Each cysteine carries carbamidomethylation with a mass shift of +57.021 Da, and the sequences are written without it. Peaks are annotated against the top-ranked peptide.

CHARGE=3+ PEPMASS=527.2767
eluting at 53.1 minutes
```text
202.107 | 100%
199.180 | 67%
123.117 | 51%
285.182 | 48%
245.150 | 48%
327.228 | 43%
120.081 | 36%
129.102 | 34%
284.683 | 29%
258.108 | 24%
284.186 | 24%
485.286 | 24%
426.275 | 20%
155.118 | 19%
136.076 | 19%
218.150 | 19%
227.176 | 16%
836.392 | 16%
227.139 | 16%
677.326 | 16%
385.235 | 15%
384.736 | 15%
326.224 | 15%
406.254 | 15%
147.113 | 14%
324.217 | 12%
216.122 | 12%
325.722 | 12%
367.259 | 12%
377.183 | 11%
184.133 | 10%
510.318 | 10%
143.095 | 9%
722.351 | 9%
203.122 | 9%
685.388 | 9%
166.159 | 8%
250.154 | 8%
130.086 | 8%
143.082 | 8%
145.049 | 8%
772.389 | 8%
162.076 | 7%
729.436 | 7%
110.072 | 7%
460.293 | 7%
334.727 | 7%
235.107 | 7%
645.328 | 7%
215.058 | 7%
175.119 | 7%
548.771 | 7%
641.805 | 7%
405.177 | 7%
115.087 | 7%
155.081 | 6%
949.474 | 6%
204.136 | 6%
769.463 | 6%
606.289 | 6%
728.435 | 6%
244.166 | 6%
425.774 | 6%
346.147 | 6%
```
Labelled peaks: 199.180 -> a2, 120.081 -> immonium F, 129.102 -> y1-H2O, 258.108 -> internal AAD, 227.176 -> b2, 836.392 -> y8, 677.326 -> y13²⁺, 147.113 -> y1, 722.351 -> y7, 130.086 -> y1-NH3, 772.389 -> y8-CH4SO, 645.328 -> y13-CH4SO²⁺, 548.771 -> y10²⁺, 641.805 -> y12²⁺, 405.177 -> internal KM[Oxidation]E, 949.474 -> y9, 204.136 -> y2, 606.289 -> y11²⁺
Peptide candidates:
- LIAADFLNGGKM[Oxidation]EGK, 99%
Modified residues: oxidation on M12; Elemental formula: C69H114N18O22S; Theoretical neutral mass: 1578.8076 Da; Error: +0.4 ppm; Matched intensity: 28%; Cleavages seen: 9 of 14; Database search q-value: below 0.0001; Protein's organism: Ectocarpus siliculosus; Precursor neutral mass: 1578.808 Da; Order not fixed by the main ion series: G9-E13

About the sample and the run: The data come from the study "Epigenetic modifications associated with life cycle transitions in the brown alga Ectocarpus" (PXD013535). The material is from Ectocarpus siliculosus. Conditions of this sample: strain: Ec32; material: histones from isolated nuclei; extract: acid-extracted histones, SDS-PAGE gel band, protease digest. Protease used: trypsin. Which instrument and fragmentation? Q Exactive HF-X and HCD.